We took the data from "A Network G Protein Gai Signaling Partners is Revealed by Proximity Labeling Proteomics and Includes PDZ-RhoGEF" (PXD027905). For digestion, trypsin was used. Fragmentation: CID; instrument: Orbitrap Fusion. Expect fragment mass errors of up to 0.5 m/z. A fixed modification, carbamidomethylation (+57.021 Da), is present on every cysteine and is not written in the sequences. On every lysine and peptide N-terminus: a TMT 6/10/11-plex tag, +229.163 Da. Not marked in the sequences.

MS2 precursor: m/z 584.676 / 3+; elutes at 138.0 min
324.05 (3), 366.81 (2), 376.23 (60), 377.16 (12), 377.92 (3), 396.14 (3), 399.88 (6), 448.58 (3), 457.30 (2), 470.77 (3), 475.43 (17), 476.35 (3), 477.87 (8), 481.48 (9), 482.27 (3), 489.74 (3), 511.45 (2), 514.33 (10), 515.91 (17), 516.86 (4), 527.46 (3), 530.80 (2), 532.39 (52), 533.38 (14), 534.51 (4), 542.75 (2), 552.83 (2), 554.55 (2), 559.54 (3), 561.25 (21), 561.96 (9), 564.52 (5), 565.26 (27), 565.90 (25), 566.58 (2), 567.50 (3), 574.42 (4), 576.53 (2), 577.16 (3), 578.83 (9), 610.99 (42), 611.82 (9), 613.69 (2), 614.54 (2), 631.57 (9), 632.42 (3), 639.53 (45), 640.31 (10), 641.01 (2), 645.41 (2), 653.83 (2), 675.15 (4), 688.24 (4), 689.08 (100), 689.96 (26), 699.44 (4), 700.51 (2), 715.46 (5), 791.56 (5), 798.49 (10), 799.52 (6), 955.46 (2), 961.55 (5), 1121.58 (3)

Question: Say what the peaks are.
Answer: 376.23 is y_1, 475.43 is y_2, 532.39 is y_3, 631.57 is y_4, 791.56 is y_5, 477.87 is y_6^2, 527.46 is y_7^2, 699.44 is b_5, 798.49 is b_6, 399.88 is b_6^2, 961.55 is b_7, 481.48 is b_7^2, 1121.58 is b_8, 561.25 is b_8^2, 610.99 is b_9^2, 639.53 is b_10^2, 689.08 is b_11^2, 514.33 is y_3-18, 578.83 is precursor-18^3, 377.16 is y_1+i, 476.35 is y_2+i, 533.38 is y_3+i, 632.42 is y_4+i, 700.51 is b_5+i, 799.52 is b_6+i

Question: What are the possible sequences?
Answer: DLGAIVYCVGVK
Estimated probability: 0.99

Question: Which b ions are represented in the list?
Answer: b5, b6, b7, b8, b9, b10 and b11.

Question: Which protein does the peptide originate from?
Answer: Anthrax toxin receptor 1 (ANTXR1, Q9H6X2), residues 170 to 181.